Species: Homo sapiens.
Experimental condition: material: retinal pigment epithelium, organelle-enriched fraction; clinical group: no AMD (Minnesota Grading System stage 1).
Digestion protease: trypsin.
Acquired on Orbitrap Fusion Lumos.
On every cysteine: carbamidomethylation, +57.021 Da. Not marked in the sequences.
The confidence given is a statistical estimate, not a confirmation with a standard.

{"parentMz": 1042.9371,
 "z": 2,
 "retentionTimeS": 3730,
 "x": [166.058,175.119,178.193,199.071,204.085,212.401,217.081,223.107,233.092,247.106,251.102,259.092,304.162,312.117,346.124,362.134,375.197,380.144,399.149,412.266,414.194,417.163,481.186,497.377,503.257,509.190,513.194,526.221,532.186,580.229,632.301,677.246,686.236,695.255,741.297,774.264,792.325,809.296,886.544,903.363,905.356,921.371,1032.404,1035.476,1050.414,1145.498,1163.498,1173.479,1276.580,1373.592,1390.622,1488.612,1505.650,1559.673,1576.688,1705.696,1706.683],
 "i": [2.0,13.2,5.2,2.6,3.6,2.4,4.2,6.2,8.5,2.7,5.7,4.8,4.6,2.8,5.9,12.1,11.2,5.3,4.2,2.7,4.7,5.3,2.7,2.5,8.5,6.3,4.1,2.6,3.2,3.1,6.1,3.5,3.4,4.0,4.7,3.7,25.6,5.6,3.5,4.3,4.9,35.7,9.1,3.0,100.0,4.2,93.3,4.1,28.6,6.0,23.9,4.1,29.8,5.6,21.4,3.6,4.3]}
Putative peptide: YSEEAN[+0.9840]NLIEECEQAER
Est. probability: 99%
Modified residues: deamidation on N6; Monoisotopic mass: 2083.8640 Da; Precursor mass error: -2.1 ppm; Matched intensity: 87%; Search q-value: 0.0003; Source protein: ERO1-like protein alpha (ERO1A, Q96HE7); Precursor neutral mass: 2083.860 Da
Ions assigned: y1+ (175.119), int SE-H2O (199.071), int SE (217.081), a2+ (223.107), b2-H2O+ (233.092), b2+ (251.102), int EE (259.092), y2+ (304.162), int SEE (346.124), b3-H2O+ (362.134), y3+ (375.197), b3+ (380.144), int SEEA (417.163), y4+ (503.257), b4+ (509.190), b5+ (580.229), y5+ (632.301), b6-H2O+ (677.246), b6+ (695.255), y6+ (792.325), b7+ (809.296), y7-H2O+ (903.363), b8-NH3+ (905.356), y7+ (921.371), y8-H2O+ (1032.404), y8+ (1050.414), y9-H2O+ (1145.498), y9+ (1163.498), y10+ (1276.580), y11-NH3+ (1373.592), y11+ (1390.622), y12-NH3+ (1488.612), y12+ (1505.650), y13-NH3+ (1559.673), y13+ (1576.688)